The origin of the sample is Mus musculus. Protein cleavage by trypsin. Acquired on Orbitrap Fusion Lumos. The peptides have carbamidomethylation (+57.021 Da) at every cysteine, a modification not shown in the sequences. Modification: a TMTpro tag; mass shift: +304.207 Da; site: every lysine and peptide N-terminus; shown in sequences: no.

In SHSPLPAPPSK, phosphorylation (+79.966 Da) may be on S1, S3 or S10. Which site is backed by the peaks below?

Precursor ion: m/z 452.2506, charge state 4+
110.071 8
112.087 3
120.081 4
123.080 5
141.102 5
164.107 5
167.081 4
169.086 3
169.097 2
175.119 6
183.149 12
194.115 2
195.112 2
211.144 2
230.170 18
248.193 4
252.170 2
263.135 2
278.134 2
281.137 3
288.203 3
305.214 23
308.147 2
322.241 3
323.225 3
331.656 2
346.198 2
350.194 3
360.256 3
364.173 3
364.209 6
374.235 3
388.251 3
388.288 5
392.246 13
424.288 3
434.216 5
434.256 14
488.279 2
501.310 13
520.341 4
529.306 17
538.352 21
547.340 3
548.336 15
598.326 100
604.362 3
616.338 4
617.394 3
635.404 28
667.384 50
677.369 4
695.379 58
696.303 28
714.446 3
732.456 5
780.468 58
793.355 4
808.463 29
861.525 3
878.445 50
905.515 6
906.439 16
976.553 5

b1 at 392.246 and b2 at 529.306: consistent with S3, not with S1. Ion evidence (y2 at 538.352, y3 at 635.404 and b3 at 696.303) fits S3, not S10. Site: S3. Peptide: SHS[+79.9663]PLPAPPSK.

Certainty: 99%
Ions assigned: Imm-H 110.07, internal PA-CO 141.10, internal PA 169.10, internal PL-CO 183.15, internal PP 195.11, internal PL 211.14, tag ion 305.21, b1 392.25, a2 501.31, y2-H2O 520.34, b2 529.31, y2 538.35, b3-H3PO4 598.33, y3-H2O 617.39, y3 635.40, b4-H3PO4 695.38, b3 696.30, y4-H2O 714.45, y4 732.46, b4 793.36, b5-H3PO4 808.46, a5 878.45, b6-H3PO4 905.52, b5 906.44, b7-H3PO4 976.55